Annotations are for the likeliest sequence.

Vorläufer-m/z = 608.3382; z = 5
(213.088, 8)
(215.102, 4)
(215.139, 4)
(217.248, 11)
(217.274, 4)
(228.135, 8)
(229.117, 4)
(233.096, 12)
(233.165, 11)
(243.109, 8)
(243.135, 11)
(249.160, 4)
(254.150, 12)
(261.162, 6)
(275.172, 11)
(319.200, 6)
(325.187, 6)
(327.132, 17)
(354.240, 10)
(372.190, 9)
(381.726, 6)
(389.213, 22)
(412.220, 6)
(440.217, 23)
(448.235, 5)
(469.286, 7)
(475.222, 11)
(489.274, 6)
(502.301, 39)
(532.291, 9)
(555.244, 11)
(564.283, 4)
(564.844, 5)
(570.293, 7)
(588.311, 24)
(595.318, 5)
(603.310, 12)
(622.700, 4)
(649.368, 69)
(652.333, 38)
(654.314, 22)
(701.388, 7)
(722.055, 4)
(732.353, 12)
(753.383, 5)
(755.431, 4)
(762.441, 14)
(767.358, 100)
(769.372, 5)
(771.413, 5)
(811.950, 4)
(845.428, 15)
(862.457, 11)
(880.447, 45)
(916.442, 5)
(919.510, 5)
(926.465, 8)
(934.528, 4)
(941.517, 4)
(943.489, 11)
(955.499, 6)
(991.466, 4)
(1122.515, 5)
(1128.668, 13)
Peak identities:
y3: 275.172
y4: 389.213
y5: 502.301
y6: 649.368
y6^2+: 325.187
y7: 762.441
y7^2+: 381.726
y11: 1128.668
y11^2+: 564.844
b2: 213.088
b3: 327.132
b4: 440.217
b5: 555.244
b6: 654.314
b7: 753.383
b8: 916.442
b17^2+: 955.499
y4-NH3: 372.190
y5-NH3^2+: 243.135
a4: 412.220
internal-NAG: 243.109
internal-PVG: 254.150
Call: DPNIDVVYIGVVHTHHLPVGLLFLNAGK
Confidence: very likely
Close rivals: none
Modifications: none | Chemical formula: C142H221N37O37 | Intensity explained: 41% | Backbone bonds with an ion: 13 of 27 | From protein: Trans-1,2-dihydrobenzene-1,2-diol dehydrogenase (dhdh.1, Q7T379) | Protein positions: 64-91 | Taxon: Danio rerio | Precursor neutral mass: 3036.655 Da | Order not shown by the fragments: D1-P2, I9-L17, P18-L21, A26-K28

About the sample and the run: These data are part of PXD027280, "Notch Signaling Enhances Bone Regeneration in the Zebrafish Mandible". Organism(s): Danio rerio. Sample details: material: regenerating mandible tissue. Digestion enzyme: trypsin. The data come from Q Exactive HF. These are deconvoluted peaks, so an ion of higher charge, the precursor included, can appear at its 1+ m/z.